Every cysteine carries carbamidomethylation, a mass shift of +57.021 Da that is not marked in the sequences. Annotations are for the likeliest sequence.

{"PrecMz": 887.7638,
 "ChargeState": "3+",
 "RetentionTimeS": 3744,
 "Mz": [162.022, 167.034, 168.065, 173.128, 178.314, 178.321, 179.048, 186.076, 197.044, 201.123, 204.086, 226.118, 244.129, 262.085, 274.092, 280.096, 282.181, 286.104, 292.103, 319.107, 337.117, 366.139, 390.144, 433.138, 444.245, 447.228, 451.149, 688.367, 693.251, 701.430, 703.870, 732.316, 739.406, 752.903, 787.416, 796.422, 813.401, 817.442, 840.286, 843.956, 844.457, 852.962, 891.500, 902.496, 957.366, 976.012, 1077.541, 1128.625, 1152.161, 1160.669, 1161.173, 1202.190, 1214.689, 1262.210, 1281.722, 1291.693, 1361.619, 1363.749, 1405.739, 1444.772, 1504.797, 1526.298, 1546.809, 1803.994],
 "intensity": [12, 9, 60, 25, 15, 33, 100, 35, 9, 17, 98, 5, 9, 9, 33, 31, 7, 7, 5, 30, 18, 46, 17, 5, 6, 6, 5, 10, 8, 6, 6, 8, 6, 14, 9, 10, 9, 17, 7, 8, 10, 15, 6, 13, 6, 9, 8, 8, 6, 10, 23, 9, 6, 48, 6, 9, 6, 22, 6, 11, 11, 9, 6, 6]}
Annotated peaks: 179.048: y1 +C, 280.096: y2 +T, 337.117: y3 +G, 957.366: y9, 201.123: b2 +TV, 444.245: b4 +DK, 817.442: b8, 1128.625: b11 +PTL, 1291.693: b12 +Y, 1405.739: b13 +N, 1504.797: b14 +V, 752.903: b14++, 796.422: b15++ +S, 852.962: b16++ +L, 1803.994: b17 +V, 902.496: b17++, 976.012: b18++ +M(+15.99), 262.085: y2-H2O, 319.107: y3-H2O, 390.144: y4-H2O, 693.251: y7-H2O, 840.286: y8-H2O, 787.416: b15-H2O++, 843.956: b16-H2O++, 173.128: a2, 244.129: int. DK, 447.228: int. SLVM(+15.99), 451.149: int. M(+15.99)SDT, 688.367: int. PTLYNV, 844.457: b16-H2O++ iso1
Suggested sequence: TVDKSTGKPTLYNVSLVM(+15.99)SDTAGTC
Estimated probability: 99%
Chemical formula: C111H185N29O42S2
Calculated mass: 2660.2673 Da
Precursor mass error: +0.8 ppm
Measured neutral mass: 2660.270 Da
Stretches of unproven order: T1-V2, D3-K4, S5-K8, P9-L11, S19-A22

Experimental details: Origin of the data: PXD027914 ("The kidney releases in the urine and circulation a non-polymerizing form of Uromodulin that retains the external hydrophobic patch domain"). The sample was prepared from Homo sapiens. Conditions of this sample: method: Orbitrap Fusion Lumos, trypsin digest, EThcD. Protein digestion was performed with trypsin. Fragmentation: HCD.